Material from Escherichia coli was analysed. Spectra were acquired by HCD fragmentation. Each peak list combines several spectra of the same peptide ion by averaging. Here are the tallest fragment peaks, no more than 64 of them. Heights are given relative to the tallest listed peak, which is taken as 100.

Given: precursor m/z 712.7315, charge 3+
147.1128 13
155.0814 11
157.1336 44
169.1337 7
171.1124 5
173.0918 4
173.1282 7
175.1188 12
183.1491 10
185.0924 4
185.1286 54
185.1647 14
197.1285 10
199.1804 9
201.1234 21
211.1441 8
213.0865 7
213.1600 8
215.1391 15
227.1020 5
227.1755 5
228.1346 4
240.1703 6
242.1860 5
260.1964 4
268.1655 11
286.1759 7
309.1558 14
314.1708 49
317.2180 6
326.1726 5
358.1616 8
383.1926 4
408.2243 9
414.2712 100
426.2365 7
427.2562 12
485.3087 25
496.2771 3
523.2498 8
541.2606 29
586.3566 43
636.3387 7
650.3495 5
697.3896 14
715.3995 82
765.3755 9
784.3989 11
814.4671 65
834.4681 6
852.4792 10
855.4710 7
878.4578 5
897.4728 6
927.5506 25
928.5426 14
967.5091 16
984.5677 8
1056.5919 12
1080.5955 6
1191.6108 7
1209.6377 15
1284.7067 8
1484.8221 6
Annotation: 414.27 y4, 715.40 y7, 814.47 y8, 185.13 b2, 314.17 b3, 157.13 a2, 586.36 y6, 541.26 internal PQTVD, 485.31 y5, 927.55 y9, 201.12 internal TV, 967.51 b9, 1209.64 b11, 697.39 y7-H2O, 185.16 internal IV-CO, 928.54 y9 isotope, 147.11 y1, 427.26 b4, 1056.59 y10, 268.17 internal PGI, 155.08 internal PG, 852.48 b8, 183.15 internal LP-CO, 1284.71 y12, 213.16 internal IV, 358.16 internal DLE, 211.14 internal LP, 173.13 internal TV-CO, 855.47 y16^2, 286.18 a3, 426.24 internal PQTV, 1080.60 b10, 1484.82 y14, 317.22 y3, 834.47 b8-H2O, 171.11 internal GI, 242.19 y2-H2O, 260.20 y2, 173.09 internal TA
Sequence: ALELPQTVDLEIVETAPGIK - 99%
Modified residues: none
Elemental formula: C96H162N22O32
Bonds covered: 16 of 19
From protein: Elongation factor P-like protein (yeiP, P0A6N8)
Residues: 126-145